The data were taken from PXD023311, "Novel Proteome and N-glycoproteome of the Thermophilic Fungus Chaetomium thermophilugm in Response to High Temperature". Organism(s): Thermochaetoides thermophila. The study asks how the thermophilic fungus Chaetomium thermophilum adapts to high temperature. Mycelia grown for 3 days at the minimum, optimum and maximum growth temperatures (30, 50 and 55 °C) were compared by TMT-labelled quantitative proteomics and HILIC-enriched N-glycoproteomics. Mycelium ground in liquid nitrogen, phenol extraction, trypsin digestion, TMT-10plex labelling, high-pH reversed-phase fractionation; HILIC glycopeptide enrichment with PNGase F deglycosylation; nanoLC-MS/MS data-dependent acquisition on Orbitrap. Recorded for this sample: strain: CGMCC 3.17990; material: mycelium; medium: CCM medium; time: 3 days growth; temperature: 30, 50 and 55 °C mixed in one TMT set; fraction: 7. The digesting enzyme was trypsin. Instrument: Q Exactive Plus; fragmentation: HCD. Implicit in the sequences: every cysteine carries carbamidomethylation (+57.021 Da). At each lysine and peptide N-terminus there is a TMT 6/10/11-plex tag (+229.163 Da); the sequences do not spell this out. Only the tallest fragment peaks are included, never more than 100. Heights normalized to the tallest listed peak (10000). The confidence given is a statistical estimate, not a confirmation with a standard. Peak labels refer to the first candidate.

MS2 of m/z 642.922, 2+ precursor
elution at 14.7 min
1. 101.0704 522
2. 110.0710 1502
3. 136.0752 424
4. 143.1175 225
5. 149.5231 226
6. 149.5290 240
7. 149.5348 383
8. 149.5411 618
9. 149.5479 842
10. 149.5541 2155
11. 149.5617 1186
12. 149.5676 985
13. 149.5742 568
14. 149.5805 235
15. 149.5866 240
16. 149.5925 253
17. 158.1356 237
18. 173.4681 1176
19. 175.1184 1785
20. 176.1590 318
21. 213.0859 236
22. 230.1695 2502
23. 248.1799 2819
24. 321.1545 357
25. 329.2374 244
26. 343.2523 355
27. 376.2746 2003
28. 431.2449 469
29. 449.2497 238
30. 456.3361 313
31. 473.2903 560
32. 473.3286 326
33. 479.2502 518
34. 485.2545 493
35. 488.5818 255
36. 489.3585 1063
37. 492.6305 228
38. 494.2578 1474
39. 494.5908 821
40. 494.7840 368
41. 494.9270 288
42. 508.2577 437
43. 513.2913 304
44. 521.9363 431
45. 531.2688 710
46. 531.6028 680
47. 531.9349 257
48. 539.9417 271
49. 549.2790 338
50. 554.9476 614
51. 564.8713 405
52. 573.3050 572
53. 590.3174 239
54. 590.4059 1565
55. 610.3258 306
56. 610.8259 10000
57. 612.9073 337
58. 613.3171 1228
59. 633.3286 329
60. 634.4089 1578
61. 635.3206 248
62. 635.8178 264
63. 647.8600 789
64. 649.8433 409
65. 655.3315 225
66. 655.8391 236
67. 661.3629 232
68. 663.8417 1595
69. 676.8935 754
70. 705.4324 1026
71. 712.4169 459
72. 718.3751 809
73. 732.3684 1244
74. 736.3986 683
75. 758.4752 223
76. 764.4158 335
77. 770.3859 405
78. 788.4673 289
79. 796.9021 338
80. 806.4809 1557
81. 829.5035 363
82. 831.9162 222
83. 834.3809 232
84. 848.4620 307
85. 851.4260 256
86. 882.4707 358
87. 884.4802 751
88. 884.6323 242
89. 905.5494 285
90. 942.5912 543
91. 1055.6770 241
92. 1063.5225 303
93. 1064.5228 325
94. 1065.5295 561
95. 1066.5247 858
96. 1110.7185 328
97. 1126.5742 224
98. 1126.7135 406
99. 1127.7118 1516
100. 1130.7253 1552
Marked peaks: 175.1184 y1 +R, 758.4752 y4 +KPE, 829.5035 y5 +A, 942.5912 y6 +L, 343.2523 b1 +L, 456.3361 b2 +L, 884.6323 b4 +AK, 1110.7185 b6 +PE, 634.4089 prec-NH3^2, 230.1695 intact tag
Ranked matches:
1. LLAKPER | fairly high, 85%
2. LIPEAKR | very low, 5%
Modifications: only the fixed ones
Formula: C53[13C]8H107N13[15N]2O14
Share of listed intensity explained: 11%
Taxon: Chaetomium thermophilum
Observed mass: 1283.829 Da
Residues whose order the peaks leave open: P5-E6